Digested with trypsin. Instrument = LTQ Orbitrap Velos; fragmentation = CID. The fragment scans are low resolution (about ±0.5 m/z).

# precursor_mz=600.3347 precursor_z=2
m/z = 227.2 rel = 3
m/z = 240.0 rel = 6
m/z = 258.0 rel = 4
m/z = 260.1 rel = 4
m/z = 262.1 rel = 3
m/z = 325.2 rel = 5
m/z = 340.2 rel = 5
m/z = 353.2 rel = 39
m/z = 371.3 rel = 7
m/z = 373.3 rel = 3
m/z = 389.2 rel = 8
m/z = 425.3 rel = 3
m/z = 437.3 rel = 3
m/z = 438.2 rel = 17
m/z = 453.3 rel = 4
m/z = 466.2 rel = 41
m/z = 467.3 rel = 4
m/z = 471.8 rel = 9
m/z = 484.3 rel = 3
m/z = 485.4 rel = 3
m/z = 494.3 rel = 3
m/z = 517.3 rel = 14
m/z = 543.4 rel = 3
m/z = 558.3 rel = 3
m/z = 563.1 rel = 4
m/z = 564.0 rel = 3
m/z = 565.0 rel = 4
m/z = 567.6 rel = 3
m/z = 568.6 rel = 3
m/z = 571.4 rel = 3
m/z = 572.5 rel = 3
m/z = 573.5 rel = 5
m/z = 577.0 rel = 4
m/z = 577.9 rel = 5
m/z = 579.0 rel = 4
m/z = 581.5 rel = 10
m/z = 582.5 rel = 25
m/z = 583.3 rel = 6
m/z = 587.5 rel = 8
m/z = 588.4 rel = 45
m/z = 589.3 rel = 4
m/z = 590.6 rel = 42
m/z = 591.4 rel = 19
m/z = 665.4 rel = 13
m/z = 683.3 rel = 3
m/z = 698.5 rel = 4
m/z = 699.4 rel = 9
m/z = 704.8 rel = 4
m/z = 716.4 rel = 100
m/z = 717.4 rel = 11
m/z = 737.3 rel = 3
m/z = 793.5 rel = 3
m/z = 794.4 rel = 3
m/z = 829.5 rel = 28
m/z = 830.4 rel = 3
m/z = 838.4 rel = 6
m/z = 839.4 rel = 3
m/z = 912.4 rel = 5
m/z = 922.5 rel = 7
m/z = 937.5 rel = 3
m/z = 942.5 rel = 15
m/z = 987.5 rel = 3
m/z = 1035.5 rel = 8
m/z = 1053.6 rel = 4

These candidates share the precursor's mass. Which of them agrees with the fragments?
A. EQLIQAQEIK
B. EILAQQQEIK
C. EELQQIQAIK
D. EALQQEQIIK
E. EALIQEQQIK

It's A: EQLIQAQEIK. Matched b and y fragment ions: 13 for A, 5 for B, 3 for C, 4 for D and 2 for E.

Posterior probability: 99%
Peak identities: 716.4 [y6]; 588.4 [y5]; 466.2 [b4-H2O]; 353.2 [b3-H2O]; 829.5 [y7]; 942.5 [y8]; 517.3 [y4]; 665.4 [b6-H2O]; 717.4 [y6 isotope]; 699.4 [y6-NH3]; 471.8 [y8++]; 1035.5 [b9-H2O]; 389.2 [y3]; 922.5 [b8-H2O]; 240.0 [b2-H2O]; 912.4 [a8]; 260.1 [y2]; 589.3 [y5 isotope]; 698.5 [y6-H2O]; 258.0 [b2]; 571.4 [y5-NH3]; 830.4 [y7 isotope]; 793.5 [b7-H2O]; 484.3 [b4]; 683.3 [b6]